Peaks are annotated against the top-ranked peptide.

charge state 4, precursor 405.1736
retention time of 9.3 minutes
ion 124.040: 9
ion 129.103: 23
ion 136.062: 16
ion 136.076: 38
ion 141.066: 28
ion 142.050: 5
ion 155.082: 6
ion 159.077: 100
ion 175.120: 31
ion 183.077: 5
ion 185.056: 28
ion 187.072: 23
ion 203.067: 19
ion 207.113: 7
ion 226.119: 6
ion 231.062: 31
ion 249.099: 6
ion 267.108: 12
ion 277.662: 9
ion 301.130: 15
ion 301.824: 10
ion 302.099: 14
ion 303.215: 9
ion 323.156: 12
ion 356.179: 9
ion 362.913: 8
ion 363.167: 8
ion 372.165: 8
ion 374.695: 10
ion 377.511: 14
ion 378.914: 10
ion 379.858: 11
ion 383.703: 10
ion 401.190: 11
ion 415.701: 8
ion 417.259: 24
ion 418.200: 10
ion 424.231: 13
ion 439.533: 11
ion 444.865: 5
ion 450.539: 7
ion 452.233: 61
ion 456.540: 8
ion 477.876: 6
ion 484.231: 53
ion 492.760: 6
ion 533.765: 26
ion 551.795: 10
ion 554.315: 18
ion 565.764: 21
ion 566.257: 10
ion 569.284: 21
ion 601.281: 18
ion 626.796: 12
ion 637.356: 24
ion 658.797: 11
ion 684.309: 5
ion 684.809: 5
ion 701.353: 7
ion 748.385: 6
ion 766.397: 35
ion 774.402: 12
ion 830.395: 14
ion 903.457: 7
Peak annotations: 175.120 -> y1, 303.215 -> y2, 417.259 -> y3, 554.315 -> y4, 277.662 -> y4^2, 701.353 -> y5, 830.395 -> y6, 415.701 -> y6^2, 484.231 -> y7^2, 323.156 -> y7^3, 565.764 -> y8^2, 377.511 -> y8^3, 601.281 -> y9^2, 401.190 -> y9^3, 658.797 -> y10^2, 439.533 -> y10^3, 477.876 -> y11^3, 187.072 -> b2, 302.099 -> b3, 637.356 -> y5-64, 766.397 -> y6-64, 383.703 -> y6-64^2, 903.457 -> y7-64, 452.233 -> y7-64^2, 533.765 -> y8-64^2, 569.284 -> y9-64^2, 626.796 -> y10-64^2, 159.077 -> a2, 203.067 -> int(DD-28), 231.062 -> int(DD), 249.099 -> int(HE-18), 267.108 -> int(HE), 301.130 -> int(YH), 372.165 -> int(AYH), 136.076 -> Imm-Y
Top hit: DADDAYHEM[Oxidation]HNKR (confidence 99%)
Chemical formula: C65H96N22O25S
Error: +0.9 ppm
Intensity explained: 71%
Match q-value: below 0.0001
Protein match: RRM domain-containing protein (FUG_LOCUS179159, A0A2H3GV07)
Species: Gibberella zeae
Precursor neutral mass: 1616.665 Da
Order not shown by the fragments: D1-A2

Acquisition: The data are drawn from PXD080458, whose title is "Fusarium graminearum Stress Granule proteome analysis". Sample organism: Fusarium graminearum. Sample details: extract: stress granule-enriched fraction. Proteolysis: trypsin. Data were collected on Q Exactive.